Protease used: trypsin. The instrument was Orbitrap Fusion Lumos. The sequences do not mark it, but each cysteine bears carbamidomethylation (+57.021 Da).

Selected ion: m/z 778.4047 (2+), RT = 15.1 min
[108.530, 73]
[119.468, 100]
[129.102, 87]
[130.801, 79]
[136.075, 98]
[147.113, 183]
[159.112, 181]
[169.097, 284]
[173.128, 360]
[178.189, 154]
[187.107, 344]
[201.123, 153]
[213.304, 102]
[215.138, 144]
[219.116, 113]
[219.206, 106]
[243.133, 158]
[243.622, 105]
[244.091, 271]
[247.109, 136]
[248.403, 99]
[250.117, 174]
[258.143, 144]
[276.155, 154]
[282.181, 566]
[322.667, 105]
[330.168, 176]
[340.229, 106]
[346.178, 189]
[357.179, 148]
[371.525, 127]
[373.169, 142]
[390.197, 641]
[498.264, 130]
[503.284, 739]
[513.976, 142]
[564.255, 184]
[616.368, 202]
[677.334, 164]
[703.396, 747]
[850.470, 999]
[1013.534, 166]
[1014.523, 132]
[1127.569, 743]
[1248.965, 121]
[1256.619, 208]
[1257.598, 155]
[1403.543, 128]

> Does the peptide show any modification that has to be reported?
Modifications to report: none.

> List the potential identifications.
VSLENYFSLLNEK [secure]

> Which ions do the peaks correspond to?
129.102: y(1)-H2O, 136.075: imm(Y), 147.113: y(1), 159.112: a(2), 169.097: b(2)-H2O, 173.128: int. SL-CO, 187.107: b(2), 201.123: int. SL, 215.138: int. LE-CO, 243.133: int. LE, 244.091: int. EN, 258.143: y(2)-H2O, 276.155: y(2), 282.181: b(3)-H2O, 330.168: int. SLE, 357.179: int. LEN, 373.169: y(3)-NH3, 390.197: y(3), 498.264: y(8)-H2O++, 503.284: y(4), 616.368: y(5), 703.396: y(6), 850.470: y(7), 1013.534: y(8), 1127.569: y(9), 1256.619: y(10)

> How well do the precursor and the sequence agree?
By calculation the m/z is 778.4038, which means an error of +1.2 ppm.

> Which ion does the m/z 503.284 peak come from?
The m/z 503.284 peak is y(4), meaning the last 4 residues (LNEK), charge 1+.

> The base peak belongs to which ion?
m/z 850.470 is due to y(7), that is, the last 7 residues (FSLLNEK), charge 1+.